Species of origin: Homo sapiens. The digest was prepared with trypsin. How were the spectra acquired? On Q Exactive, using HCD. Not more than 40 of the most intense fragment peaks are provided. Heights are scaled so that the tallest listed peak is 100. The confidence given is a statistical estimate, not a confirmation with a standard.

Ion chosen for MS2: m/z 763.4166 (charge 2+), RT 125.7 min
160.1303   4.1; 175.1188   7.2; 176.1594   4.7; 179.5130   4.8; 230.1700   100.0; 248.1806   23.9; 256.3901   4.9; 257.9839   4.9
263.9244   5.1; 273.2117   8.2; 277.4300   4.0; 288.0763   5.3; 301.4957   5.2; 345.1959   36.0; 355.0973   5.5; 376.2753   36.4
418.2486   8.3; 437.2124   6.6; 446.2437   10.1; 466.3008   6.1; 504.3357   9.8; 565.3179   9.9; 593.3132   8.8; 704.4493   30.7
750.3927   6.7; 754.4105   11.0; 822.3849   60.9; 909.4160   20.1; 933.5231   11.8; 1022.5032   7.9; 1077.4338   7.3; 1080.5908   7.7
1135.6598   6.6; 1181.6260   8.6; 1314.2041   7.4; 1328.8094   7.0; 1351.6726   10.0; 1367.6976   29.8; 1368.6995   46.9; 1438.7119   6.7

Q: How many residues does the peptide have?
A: Length: 9 residues.

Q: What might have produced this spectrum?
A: (tmt)-DTFNDSLQK(tmt) - firm, 99%

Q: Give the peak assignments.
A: cleaved tag 230.1700, b1 345.1959, y1 376.2753, a2 418.2486, b2 446.2437, y2 504.3357, a3 565.3179, b3 593.3132, y4 704.4493, p-H2O 2+ 754.4105, b5 822.3849, b6 909.4160, y6 933.5231, b7 1022.5032, y7 1080.5908, y8 1181.6260

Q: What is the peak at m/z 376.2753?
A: m/z 376.2753 = y1; the last residue (K), charge 1+.

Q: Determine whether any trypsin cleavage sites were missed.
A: No missed cleavages.